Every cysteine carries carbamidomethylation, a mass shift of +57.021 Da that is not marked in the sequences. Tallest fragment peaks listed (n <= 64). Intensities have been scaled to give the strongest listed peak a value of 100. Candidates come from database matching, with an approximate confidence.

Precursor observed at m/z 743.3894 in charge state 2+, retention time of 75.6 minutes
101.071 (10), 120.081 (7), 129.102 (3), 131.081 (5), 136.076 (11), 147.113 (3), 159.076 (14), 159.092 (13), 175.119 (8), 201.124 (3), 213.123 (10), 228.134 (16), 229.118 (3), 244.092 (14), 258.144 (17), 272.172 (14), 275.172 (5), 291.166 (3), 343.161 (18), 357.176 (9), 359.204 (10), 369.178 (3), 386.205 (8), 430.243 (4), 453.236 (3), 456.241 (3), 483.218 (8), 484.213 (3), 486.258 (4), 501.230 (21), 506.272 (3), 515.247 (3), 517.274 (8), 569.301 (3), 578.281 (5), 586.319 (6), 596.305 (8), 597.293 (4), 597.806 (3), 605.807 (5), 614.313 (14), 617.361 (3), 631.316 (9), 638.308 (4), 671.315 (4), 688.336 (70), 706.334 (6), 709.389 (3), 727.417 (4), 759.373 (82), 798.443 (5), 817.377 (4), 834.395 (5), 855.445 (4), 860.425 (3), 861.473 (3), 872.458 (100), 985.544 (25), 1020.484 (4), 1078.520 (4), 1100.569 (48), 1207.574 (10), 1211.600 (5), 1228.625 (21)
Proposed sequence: SAVQDILAGNSASPR
How sure: almost certain, 99%
Formula: C61H104N20O23
Theoretical neutral mass: 1484.7583 Da
Explained intensity: 79%
Cleavages seen: 13 of 14
Organism: Rhizobium johnstonii
Annotated peaks: 175.119: y1, 272.172: y2, 359.204: y3, 430.243: y4, 517.274: y5, 631.316: y6, 688.336: y7, 759.373: y8, 872.458: y9, 985.544: y10, 1100.569: y11, 1228.625: y12, 159.076: b2, 258.144: b3, 386.205: b4, 501.230: b5, 614.313: b6, 798.443: b8, 671.315: y7-NH3, 1211.600: y12-NH3, 605.807: y12-H2O^2, 369.178: b4-NH3, 483.218: b5-H2O, 596.305: b6-H2O, 597.293: b6-NH3, 709.389: b7-H2O, 131.081: a2, 586.319: a6, 228.134: int VQ, 244.092: int QD, 343.161: int VQD, 101.071: imm. Q
Further peaks fit a co-eluting peptide: VEQRPYSFAEWQQDATSGK, 3+, precursor 743.02. Ions: 147.113: y1, 229.118: b2, 291.166: y3, 357.176: b3, 578.281: y6, 706.334: y7, 834.395: y8, 860.425: b7, 1207.574: b10

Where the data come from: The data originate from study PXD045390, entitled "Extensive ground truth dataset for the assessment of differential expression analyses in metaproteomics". A ground-truth metaproteomics dataset built to benchmark statistical methods for differential protein abundance. Six microbes were grown in biological quadruplicate under one or two conditions (temperature, light, medium, or closely related strains) and their peptides were mixed at defined ratios into three background matrices (mouse feces, sterile corn root, gnotobiotic mouse feces), giving 13 mixes of different complexity in quadruplicate; pure cultures were also measured. The peptides come from proteins digested with trypsin. The mass spectrometer used was Orbitrap Exploris 480, with HCD as the fragmentation method.